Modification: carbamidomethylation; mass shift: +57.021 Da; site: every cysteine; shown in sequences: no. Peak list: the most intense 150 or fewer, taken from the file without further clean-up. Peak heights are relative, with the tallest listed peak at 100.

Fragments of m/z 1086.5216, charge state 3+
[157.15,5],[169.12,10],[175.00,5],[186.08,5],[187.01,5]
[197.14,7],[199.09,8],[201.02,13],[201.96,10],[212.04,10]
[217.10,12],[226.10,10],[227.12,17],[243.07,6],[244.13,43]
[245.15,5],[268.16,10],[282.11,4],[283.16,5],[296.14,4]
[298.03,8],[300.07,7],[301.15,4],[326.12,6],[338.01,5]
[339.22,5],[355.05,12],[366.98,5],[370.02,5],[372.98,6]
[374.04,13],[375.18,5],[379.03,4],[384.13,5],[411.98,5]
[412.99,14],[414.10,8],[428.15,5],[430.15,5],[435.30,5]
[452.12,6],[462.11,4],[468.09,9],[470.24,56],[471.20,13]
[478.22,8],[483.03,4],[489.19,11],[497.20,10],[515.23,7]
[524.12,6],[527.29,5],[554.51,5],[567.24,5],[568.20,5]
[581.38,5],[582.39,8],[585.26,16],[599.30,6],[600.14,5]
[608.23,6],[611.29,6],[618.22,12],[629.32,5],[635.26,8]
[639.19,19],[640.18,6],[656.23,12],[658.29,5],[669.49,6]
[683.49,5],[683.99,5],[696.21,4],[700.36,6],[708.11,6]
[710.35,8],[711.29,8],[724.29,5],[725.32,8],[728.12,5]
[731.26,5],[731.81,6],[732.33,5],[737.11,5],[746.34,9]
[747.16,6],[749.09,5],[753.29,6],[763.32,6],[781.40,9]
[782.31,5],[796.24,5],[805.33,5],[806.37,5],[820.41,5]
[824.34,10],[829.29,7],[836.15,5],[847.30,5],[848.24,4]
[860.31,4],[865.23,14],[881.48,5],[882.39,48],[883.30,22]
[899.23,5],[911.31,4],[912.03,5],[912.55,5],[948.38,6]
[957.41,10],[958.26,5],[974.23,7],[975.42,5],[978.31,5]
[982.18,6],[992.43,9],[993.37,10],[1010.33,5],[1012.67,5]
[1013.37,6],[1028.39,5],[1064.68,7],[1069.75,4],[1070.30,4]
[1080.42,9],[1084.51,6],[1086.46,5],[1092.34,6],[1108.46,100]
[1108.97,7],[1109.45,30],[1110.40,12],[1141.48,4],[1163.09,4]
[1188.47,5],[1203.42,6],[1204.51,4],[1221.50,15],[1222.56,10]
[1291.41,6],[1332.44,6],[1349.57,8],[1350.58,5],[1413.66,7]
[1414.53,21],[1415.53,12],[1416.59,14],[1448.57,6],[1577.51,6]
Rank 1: EAVPVASGLGQAPNPFEDEQLPEPEADPEPK
Confidence: 0.99
Elemental formula: C143H217N35O52 | Theoretical neutral mass: 3256.5412 Da | Precursor mass error: +0.5 ppm | Matched intensity: 36% | Order taken from the database: E1-A2, P4-G8, Q11-E19, P22-E23, P24-E25, P28-E29, P30-K31
Ion assignments: [(201.02, "b2"), (226.10, "y2-H2O"), (227.12, "y2-NH3"), (244.13, "y2"), (282.11, "b3-H2O"), (300.07, "b3"), (470.24, "y4"), (471.20, "y4 M+1"), (478.22, "b5-H2O"), (585.26, "y5"), (639.19, "y6-NH3"), (640.18, "y6-NH3 M+1"), (656.23, "y6"), (711.29, "b8"), (824.34, "b9"), (881.48, "b10"), (882.39, "y8"), (883.30, "y8 M+1"), (992.43, "b11-NH3"), (993.37, "y9-H2O"), (1108.46, "y10"), (1221.50, "y11"), (1222.56, "y11 M+1"), (1349.57, "y12"), (1350.58, "y12 M+1")]

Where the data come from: Digested with trypsin. Fragmentation | HCD. MS2 resolution: low (0.5 m/z tolerance).